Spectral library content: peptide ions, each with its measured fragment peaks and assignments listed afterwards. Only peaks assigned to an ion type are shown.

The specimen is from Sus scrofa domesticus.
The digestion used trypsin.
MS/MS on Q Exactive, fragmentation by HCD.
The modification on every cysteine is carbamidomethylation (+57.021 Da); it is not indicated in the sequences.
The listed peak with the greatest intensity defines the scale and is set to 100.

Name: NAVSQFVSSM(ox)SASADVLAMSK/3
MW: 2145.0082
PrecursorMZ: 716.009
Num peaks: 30
158.092 81 a2+
159.076 10 internal-SA
171.112 7 internal-AV
186.086 100 b2+
187.107 17 internal-VS
216.097 56 internal-SQ
217.063 16 internal-SM(ox)-H2O
234.144 42 y2+
235.073 24 internal-SM(ox)
268.128 19 b3-NH3+
285.154 83 b3+
304.095 18 internal-SSM(ox)-H2O
322.106 8 internal-SSM(ox)
363.163 36 internal-SQF
365.183 44 y3+
372.186 8 b4+
399.223 9 internal-ADVL
409.134 7 internal-SSM(ox)S
436.220 57 y4+
462.232 18 internal-VSQF
549.310 39 y5+
630.291 10 b6-NH3+
647.314 39 b6+
648.369 23 y6+
746.383 20 b7+
763.399 34 y7+
834.437 32 y8+
921.463 88 y9+
992.500 27 y10+
1079.534 42 y11+
Estimated probability: 0.99